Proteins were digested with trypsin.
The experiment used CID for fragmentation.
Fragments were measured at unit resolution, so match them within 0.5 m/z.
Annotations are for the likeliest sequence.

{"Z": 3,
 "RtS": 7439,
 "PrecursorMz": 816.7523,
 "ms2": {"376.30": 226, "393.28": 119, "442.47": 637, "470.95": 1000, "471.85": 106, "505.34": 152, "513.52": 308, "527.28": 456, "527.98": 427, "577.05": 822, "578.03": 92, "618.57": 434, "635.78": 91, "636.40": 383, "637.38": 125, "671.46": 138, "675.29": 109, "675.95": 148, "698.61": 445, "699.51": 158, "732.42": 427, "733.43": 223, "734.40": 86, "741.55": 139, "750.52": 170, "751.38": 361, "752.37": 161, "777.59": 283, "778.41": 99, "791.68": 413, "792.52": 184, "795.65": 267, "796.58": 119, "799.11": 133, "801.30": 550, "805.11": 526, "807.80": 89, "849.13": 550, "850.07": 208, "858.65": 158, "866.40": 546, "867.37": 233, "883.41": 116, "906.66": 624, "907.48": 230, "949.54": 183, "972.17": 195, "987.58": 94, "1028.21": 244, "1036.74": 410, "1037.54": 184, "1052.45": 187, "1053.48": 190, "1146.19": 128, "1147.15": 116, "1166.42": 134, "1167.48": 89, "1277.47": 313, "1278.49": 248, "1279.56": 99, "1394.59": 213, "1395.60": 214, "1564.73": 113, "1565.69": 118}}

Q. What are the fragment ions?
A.
  376.30 y1+
  393.28 b1+
  636.40 b4+
  637.38 b4+ M+1
  741.55 y11-H2O++
  750.52 y4+ or y11++
  799.11 y12-H2O++
  807.80 y12++
  858.65 y13++
  949.54 b7+
  987.58 b16++
  1036.74 b17++

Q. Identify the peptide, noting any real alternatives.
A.
1. (+229.16)-YATAPTDIESGTVYDC(+57.02)VK(+229.16) (confidence 0.99)

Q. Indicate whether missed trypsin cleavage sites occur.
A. Missed sites: 0.

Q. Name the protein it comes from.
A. Sodium/hydrogen exchanger 9 (SLC9A9, Q8IVB4), residues 68 to 85.

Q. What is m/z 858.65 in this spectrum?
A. m/z 858.65 is due to y13++, that is, the last 13 residues (TDIESGTVYDCVK), charge 2+.